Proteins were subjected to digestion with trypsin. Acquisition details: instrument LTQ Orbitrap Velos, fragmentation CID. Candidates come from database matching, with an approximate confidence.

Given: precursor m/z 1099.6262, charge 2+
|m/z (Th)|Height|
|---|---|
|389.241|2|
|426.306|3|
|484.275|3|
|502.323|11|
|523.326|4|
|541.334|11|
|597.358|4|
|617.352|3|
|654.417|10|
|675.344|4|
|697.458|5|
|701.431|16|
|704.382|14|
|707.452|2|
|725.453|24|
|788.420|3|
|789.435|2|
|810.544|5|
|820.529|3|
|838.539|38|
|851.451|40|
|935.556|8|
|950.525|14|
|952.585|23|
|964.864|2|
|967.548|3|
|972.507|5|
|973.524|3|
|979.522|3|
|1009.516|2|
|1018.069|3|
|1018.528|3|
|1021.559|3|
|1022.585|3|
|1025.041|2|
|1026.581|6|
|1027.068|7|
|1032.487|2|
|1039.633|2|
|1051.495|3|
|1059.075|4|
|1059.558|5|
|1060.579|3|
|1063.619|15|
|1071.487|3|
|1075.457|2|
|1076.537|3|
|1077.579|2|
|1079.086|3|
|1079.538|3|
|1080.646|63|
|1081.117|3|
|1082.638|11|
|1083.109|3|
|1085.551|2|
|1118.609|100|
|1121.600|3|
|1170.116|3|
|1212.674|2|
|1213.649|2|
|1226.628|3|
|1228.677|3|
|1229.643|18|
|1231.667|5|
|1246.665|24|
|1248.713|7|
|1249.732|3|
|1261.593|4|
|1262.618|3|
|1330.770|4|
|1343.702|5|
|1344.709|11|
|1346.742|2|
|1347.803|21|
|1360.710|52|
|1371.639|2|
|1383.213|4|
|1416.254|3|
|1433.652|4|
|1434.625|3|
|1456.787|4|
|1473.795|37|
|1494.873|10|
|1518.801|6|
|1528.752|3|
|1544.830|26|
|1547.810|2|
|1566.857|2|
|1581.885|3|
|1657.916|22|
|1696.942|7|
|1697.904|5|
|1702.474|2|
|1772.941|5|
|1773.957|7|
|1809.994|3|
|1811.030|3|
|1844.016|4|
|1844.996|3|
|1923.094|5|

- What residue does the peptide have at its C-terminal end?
  Lysine [K].

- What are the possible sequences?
  KILADLALNQPAVFSDLLEK
Confidence: very strong
Other contenders: none

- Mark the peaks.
  389.241 y3 | 426.306 b4 | 502.323 y4 | 523.326 b5-18 | 541.334 b5 | 617.352 y5 | 654.417 b6 | 697.458 a7 | 704.382 y6 | 707.452 b7-18 | 725.453 b7 | 810.544 a8 | 820.529 b8-18 | 838.539 b8 | 851.451 y7 | 935.556 b9-17 | 950.525 y8 | 952.585 b9 | 1018.069 b19-17(2+) | 1021.559 y9 | 1026.581 b19(2+) | 1027.068 y19-17(2+) | 1063.619 b10-17 | 1080.646 b10 | 1118.609 y10 | 1229.643 y11-17 | 1246.665 y11 | 1248.713 b12 | 1330.770 b13-17 | 1343.702 y12-17 | 1347.803 b13 | 1360.710 y12 | 1456.787 y13-17 | 1473.795 y13 | 1494.873 b14 | 1544.830 y14 | 1581.885 b15 | 1657.916 y15 | 1696.942 b16 | 1772.941 y16 | 1773.957 y16 isotope | 1809.994 b17 | 1923.094 b18